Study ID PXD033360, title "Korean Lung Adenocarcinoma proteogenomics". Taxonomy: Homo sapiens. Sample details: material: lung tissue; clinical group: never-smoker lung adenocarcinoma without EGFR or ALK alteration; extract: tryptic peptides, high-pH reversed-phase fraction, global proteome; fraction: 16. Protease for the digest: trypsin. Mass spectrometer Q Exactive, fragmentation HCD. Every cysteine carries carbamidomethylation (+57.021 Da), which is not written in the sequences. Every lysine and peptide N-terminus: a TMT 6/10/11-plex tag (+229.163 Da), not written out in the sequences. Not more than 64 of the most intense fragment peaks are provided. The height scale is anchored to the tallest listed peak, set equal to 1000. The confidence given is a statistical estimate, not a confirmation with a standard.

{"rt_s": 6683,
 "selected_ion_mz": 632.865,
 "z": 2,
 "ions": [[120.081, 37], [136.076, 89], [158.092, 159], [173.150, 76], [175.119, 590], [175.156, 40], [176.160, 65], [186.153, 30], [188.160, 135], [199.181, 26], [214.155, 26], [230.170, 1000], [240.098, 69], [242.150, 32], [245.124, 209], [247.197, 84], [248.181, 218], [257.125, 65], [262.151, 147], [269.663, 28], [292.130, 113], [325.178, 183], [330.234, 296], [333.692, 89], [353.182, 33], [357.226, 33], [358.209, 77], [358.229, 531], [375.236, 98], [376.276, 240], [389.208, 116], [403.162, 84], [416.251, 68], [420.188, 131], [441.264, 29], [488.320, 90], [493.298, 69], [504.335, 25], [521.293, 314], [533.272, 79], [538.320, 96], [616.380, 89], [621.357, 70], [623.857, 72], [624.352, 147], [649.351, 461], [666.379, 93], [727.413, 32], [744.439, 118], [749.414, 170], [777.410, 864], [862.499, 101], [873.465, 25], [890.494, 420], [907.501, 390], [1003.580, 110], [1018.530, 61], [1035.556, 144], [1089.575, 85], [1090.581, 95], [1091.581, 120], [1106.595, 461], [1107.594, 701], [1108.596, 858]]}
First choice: QYQQIISR
Confidence: almost certain, 99%
Mods: only the fixed ones | Elemental formula: C53[13C]4H94N15[15N]O16 | Theoretical neutral mass: 1263.7138 Da | Cleavages seen: 7 of 7 | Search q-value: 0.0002 | Protein match: RelA-associated inhibitor (PPP1R13L, Q8WUF5) | Measured neutral mass: 1263.715 Da
Assigned peaks: [(136.076, "imm. Y"), (158.092, "y1-NH3"), (175.119, "y1"), (214.155, "QI-CO internal"), (230.170, "intact tag"), (242.150, "QI internal"), (245.124, "y2-NH3"), (257.125, "QQ internal"), (262.151, "y2"), (292.130, "YQ internal"), (330.234, "a1"), (357.226, "y3-H2O"), (358.209, "y3-NH3"), (358.229, "b1"), (375.236, "y3"), (420.188, "YQQ internal"), (488.320, "y4"), (493.298, "a2"), (521.293, "b2"), (533.272, "YQQI internal"), (616.380, "y5"), (621.357, "a3"), (623.857, "prec-H2O^2+"), (624.352, "prec-NH3^2+"), (649.351, "b3"), (727.413, "y6-NH3"), (744.439, "y6"), (749.414, "a4"), (777.410, "b4"), (862.499, "a5"), (873.465, "b5-NH3"), (890.494, "b5"), (907.501, "y7"), (1003.580, "b6")]